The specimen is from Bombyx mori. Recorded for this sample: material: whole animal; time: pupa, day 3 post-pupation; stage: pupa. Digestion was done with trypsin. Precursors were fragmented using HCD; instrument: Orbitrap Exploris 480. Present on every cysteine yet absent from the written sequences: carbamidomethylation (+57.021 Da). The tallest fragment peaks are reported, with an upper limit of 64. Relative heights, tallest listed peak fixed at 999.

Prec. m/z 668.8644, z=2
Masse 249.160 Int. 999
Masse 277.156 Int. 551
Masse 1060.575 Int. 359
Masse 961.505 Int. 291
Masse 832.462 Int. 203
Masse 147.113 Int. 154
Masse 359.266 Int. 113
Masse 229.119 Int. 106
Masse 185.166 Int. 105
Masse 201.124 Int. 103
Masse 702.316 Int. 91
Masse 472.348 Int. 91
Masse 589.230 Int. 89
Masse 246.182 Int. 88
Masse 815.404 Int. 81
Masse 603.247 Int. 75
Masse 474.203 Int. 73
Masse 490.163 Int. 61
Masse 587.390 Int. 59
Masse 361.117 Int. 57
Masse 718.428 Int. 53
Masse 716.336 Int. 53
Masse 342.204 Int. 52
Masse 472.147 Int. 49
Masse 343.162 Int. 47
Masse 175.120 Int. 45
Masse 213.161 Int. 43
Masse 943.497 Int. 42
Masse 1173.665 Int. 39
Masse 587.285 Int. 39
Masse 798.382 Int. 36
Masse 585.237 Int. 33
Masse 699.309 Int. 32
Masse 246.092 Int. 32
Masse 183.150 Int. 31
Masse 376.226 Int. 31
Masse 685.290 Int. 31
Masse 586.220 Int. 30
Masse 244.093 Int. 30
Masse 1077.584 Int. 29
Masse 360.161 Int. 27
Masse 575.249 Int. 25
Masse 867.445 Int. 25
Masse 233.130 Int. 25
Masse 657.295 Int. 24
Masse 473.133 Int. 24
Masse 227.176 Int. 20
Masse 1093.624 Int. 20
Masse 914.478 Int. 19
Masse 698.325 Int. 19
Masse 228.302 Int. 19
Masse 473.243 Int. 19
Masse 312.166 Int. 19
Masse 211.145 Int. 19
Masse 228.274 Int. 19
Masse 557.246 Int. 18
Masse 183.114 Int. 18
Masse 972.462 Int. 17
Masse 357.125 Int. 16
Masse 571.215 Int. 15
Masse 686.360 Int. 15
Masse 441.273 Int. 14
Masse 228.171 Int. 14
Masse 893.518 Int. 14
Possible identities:
1. YLVENMDILVK (0.99)
Mods: none | Share of listed intensity explained: 75% | Bonds covered: 8 of 10 | Protein match: Translocon-associated protein subunit beta (732862, Q2F5V9) | Position in protein: 37-47 | Residues whose order the peaks leave open: N5-D7
Fragment matches: a2 (249.160) | b2 (277.156) | y9 (1060.575) | y8 (961.505) | y7 (832.462) | y1 (147.113) | y3 (359.266) | VE internal (229.119) | LV-CO internal (185.166) | VE-CO internal (201.124) | y4 (472.348) | y2 (246.182) | VENM internal (474.203) | ENMD internal (490.163) | NMD internal (361.117) | LVE internal (342.204) | VEN internal (343.162) | LV internal (213.161) | y8-H2O (943.497) | y10 (1173.665) | NM internal (246.092) | b3 (376.226) | EN internal (244.093) | MDI internal (360.161) | IL internal (227.176) | MDIL internal (473.243) | DILV internal (441.273) | y2-H2O (228.171)